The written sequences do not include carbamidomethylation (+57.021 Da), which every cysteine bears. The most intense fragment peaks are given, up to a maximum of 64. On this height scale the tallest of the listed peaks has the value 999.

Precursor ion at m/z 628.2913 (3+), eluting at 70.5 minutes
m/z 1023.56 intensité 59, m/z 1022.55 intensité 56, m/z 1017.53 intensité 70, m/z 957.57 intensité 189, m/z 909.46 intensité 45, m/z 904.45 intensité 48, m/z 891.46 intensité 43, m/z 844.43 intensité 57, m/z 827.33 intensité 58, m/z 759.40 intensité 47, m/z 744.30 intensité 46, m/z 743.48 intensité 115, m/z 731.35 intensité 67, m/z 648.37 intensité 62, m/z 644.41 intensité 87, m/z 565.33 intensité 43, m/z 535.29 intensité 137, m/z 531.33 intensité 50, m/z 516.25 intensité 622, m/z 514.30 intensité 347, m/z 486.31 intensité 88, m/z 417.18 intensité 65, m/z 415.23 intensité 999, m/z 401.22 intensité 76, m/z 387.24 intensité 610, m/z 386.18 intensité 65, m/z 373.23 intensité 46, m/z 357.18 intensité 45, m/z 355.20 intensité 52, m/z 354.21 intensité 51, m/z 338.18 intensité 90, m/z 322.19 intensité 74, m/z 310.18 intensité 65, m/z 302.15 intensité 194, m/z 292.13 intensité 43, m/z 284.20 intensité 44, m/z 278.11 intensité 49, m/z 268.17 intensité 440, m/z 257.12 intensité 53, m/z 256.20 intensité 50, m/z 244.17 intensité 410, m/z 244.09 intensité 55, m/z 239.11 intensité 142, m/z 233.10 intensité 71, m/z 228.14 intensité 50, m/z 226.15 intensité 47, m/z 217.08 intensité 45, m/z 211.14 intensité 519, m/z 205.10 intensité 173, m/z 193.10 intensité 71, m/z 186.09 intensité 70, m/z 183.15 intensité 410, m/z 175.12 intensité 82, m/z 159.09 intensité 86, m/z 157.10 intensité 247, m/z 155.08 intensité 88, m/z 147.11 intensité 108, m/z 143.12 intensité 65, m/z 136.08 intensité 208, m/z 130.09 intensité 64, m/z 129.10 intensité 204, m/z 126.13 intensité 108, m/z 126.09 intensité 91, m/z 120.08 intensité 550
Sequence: THFEDGGTFDQIYQPK [99%]
Modifications: none
Monoisotopic mass: 1881.8533 Da
Matched intensity: 25%
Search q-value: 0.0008
Order taken from the database: T1-H2, E4-G7, T8-F9, D10-Q11, Y13-Q14
Ions assigned: 120.08 imm(F); 129.10 y1-H2O; 130.09 y1-NH3; 136.08 imm(Y); 147.11 y1; 226.15 y2-H2O; 239.11 b2; 244.17 y2; 354.21 y3-H2O; 355.20 y3-NH3; 357.18 int(DQI); 386.18 b3; 535.29 y4; 648.37 y5; 744.30 b7; 759.40 y6-NH3; 827.33 b8-H2O; 891.46 y7

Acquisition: The sample: organism: Clostridium kluyveri-dominated enrichment culture; material: cell pellet; medium: mineral medium. The protease here was trypsin. Run on Q Exactive, fragmented with HCD.